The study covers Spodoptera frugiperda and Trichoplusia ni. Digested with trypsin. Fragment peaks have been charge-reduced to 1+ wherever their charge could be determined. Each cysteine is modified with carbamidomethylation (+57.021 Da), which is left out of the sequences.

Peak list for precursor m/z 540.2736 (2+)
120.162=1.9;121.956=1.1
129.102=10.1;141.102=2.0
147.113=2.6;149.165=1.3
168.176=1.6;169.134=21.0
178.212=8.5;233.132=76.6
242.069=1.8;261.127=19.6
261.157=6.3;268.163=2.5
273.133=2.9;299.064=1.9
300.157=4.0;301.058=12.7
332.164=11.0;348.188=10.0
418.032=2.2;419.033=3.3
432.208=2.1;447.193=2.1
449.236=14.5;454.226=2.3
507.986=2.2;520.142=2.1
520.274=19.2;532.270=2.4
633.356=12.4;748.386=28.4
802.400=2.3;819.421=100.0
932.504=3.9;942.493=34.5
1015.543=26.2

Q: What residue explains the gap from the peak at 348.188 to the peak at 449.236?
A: The distance between the peaks is 101.048, which fits the residue mass of threonine (T), 101.048.

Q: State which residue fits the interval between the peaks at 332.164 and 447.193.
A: It works out to 115.029, which fits aspartate (D) (residue mass 115.027).

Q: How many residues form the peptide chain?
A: It contains 10 residues.

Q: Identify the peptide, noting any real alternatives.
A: M(+15.99)IADLATSNK
Probability correct: 0.99
Could also be: -

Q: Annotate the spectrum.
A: 129.102 is y1-H2O; 147.113 is y1; 233.132 is a2; 261.127 is b2; 261.157 is y2; 300.157 is internal-IAD; 332.164 is b3; 348.188 is y3; 432.208 is y4-NH3; 447.193 is b4; 449.236 is y4; 520.274 is y5; 633.356 is y6; 748.386 is y7; 802.400 is y8-NH3; 819.421 is y8; 932.504 is y9